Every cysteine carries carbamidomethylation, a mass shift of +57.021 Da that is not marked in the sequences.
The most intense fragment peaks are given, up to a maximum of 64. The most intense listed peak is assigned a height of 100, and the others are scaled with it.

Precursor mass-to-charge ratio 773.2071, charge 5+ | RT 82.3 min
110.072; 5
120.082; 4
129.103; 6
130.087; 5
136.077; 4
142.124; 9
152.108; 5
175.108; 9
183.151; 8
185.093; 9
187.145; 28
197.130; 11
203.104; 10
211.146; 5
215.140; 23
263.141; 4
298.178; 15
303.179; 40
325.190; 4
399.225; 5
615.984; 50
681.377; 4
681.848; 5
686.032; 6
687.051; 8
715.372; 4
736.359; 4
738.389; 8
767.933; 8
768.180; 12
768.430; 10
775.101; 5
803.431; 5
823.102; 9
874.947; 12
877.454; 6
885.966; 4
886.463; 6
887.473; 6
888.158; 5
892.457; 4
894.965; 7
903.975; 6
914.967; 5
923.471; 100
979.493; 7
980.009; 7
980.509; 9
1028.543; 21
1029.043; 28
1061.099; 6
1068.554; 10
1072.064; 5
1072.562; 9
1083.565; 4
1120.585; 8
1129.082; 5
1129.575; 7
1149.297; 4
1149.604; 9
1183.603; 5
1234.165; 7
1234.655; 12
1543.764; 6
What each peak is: 110.072 imm H; 120.082 imm F; 175.108 TT-CO internal; 183.151 LP-CO internal; 185.093 SP internal; 187.145 a2+; 197.130 b2-H2O+; 203.104 TT internal; 211.146 LP internal; 215.140 b2+; 298.178 b3-H2O+; 303.179 y2+; 325.190 PLN internal; 399.225 b4-H2O+; 615.984 y15+++; 681.848 y10++; 686.032 y17+++; 738.389 y11++; 803.431 b15++; 823.102 y21+++; 874.947 y14++; 894.965 b17-H2O++; 903.975 b17++; 914.967 y15-NH3++; 923.471 y15++; 980.009 y16++; 980.509 y16++ M+1; 1028.543 y17++; 1029.043 y17++ M+1; 1072.064 y18++; 1072.562 y18++ M+1; 1120.585 b22-H2O++; 1129.082 y19++; 1129.575 b22++; 1234.165 y21++
Ranking: {"LTTTSGVQDELHLPLNSPLPGSELTKEPFRWDQR": "fairly confident, 90%"}
Formula: C171H269N47O55 | Error: +7.6 ppm | Share of listed intensity explained: 73% | Cleavages seen: 12 of 33 | Source protein: Integrator complex subunit 6 (INTS6, Q9UL03) | Residues: 134-167

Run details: The sample comes from Homo sapiens. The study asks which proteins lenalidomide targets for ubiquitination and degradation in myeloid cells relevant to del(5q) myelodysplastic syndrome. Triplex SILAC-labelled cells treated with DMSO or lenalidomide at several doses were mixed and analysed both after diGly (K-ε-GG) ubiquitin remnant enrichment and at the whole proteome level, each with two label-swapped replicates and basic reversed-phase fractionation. Conditions of this sample: extract: whole proteome; method: triplex SILAC (light/medium/heavy), basic reversed-phase fractionation, Q Exactive; silac mix: light DMSO, medium lenalidomide 1 uM, heavy lenalidomide 10 uM; fraction: 20. Enzymatic digestion was performed using trypsin. Frag. method: HCD.